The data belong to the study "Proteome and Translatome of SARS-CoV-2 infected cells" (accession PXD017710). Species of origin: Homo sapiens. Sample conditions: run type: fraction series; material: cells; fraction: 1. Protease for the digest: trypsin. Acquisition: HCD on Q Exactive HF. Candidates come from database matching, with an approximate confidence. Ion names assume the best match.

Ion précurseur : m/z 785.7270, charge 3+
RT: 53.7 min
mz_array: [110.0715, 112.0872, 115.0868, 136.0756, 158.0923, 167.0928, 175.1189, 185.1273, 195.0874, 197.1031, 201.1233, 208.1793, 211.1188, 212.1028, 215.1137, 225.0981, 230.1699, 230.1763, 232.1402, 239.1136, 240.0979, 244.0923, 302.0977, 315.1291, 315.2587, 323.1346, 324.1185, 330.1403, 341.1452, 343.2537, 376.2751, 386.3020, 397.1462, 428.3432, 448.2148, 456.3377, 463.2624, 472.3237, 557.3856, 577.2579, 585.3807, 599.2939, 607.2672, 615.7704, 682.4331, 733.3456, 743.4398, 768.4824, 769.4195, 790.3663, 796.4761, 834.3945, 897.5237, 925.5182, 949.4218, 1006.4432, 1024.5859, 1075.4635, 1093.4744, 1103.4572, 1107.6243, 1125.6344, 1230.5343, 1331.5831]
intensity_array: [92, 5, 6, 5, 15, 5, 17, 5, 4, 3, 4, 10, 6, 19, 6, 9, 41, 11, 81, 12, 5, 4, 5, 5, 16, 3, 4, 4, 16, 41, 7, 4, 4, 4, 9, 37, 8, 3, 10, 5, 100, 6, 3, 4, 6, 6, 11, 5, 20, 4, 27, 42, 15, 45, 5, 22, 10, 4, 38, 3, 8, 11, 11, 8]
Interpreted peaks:
y1 175.1189
y2 232.1402
y4 448.2148
y5 577.2579
y7 733.3456
y8 834.3945
y9 949.4218
y10 1006.4432
y11 1093.4744
y12 1230.5343
y12^2+ 615.7704
y13 1331.5831
b1 343.2537
b2 456.3377
b3 585.3807
b4 682.4331
b5 796.4761
b6 925.5182
b7 1024.5859
b8 1125.6344
y1-NH3 158.0923
y2-NH3 215.1137
y3-NH3 330.1403
y11-H2O 1075.4635
b8-H2O 1107.6243
a1 315.2587
a2 428.3432
a3 557.3856
a5 768.4824
a6 897.5237
int(HS-CO) 197.1031
int(VT) 201.1233
int(TH-CO) 211.1188
int(PN) 212.1028
int(HS) 225.0981
int(TH) 239.1136
int(NE) 244.0923
int(EPN-H2O) 323.1346
int(EPN) 341.1452
int(HSGD) 397.1462
imm(H) 110.0715
imm(R-NH3) 112.0872
tag ion 230.1699
Ranking: {"[TMT6plex]-IIEPNEVTHSGDTGVETDGR": "99%"}
Chemical formula: C95[13C]4H160N27[15N]O38
Share of listed intensity explained: 86%
Bonds covered: 17 of 19
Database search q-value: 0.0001
Protein match: Isoform 3 of Xaa-Pro aminopeptidase 1 (XPNPEP1, Q9NQW7-3)
Neutral mass: 2354.159 Da
Stretches of unproven order: G14-V15, T17-D18